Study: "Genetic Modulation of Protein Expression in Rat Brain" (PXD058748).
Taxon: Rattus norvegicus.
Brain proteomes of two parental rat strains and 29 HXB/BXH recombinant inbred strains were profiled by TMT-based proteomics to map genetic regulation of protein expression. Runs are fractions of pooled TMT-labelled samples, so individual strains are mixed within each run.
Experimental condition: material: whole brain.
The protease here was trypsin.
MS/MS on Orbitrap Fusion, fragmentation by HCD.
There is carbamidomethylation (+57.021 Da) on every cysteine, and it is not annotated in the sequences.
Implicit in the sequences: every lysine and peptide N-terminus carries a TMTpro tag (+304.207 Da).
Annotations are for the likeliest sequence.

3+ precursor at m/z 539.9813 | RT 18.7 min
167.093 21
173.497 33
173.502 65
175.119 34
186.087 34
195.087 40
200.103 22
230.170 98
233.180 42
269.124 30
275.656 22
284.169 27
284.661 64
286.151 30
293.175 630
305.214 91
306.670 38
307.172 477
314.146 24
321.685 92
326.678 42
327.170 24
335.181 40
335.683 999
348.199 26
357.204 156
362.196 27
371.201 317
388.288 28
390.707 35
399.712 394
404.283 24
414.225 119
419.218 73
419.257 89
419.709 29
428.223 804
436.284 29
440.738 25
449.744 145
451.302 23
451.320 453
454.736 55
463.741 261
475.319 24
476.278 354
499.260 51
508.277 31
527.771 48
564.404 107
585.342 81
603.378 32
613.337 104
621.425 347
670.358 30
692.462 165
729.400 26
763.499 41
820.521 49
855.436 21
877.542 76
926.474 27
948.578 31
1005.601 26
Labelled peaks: [(167.093, "GH-CO internal"), (186.087, "GAG internal"), (195.087, "GH internal"), (200.103, "GAA internal"), (305.214, "intact tag"), (307.172, "b3++"), (326.678, "b4-H2O++"), (327.170, "b4-NH3++"), (335.683, "b4++"), (362.196, "b5-H2O++"), (371.201, "b5++"), (390.707, "b6-H2O++"), (399.712, "b6++"), (419.218, "b7-H2O++"), (419.257, "b1"), (419.709, "b7-NH3++"), (428.223, "b7++"), (451.320, "y1"), (454.736, "b8-H2O++"), (463.741, "b8++"), (476.278, "b2"), (499.260, "b9++"), (527.771, "b10++"), (564.404, "y2"), (585.342, "a3"), (613.337, "b3"), (621.425, "y3"), (670.358, "b4"), (692.462, "y4"), (763.499, "y5"), (820.521, "y6"), (855.436, "b7"), (877.542, "y7"), (926.474, "b8"), (948.578, "y8"), (1005.601, "y9")]
Proposed peptide: NGHGAGGAAGLK
Probability correct: 0.99
Modifications: only the fixed ones | Theoretical neutral mass: 1616.9244 Da | Mass error: -1.4 ppm | Explained intensity: 75% | Bond coverage: 11 of 11 | Species: Rattus norvegicus | Order taken from the database: none